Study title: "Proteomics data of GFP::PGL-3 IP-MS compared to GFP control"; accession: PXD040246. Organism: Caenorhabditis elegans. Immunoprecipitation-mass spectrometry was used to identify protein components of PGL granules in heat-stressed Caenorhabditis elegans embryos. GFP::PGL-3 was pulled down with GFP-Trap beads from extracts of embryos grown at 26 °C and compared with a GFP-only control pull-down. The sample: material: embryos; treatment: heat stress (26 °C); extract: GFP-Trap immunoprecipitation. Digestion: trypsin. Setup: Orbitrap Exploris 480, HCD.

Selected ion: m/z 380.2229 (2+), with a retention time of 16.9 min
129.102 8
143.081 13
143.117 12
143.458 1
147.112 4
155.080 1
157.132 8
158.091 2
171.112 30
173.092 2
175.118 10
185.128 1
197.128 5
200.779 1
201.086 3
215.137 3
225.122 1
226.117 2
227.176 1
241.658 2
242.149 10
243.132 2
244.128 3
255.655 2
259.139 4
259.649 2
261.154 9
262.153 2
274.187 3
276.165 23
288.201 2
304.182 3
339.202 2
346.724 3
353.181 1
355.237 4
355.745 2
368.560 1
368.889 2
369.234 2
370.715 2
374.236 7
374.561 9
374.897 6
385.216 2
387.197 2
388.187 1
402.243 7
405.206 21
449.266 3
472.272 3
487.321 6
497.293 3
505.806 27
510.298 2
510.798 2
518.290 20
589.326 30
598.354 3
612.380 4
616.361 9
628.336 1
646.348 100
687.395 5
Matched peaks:
- y1 +R, 175.118
- y2 +T, 276.165
- y3 +E, 405.206
- y4 +I, 518.290
- y4²⁺, 259.649
- y5 +A, 589.326
- y6 +G, 646.348
- b2 +LG, 171.112
- b3 +A, 242.149
- y1-NH3, 158.091
- y2-NH3, 259.139
- y3-H2O, 387.197
- y6-H2O, 628.336
- a2, 143.117
- int(AI-CO), 157.132
- int(AI), 185.128
- int(IE-CO), 215.137
- int(IE-H2O), 225.122
- int(IE), 243.132
Hits:
- LGAIETR - possible, 50%
- LGALETR - possible, 50%
Precursor neutral mass: 758.431 Da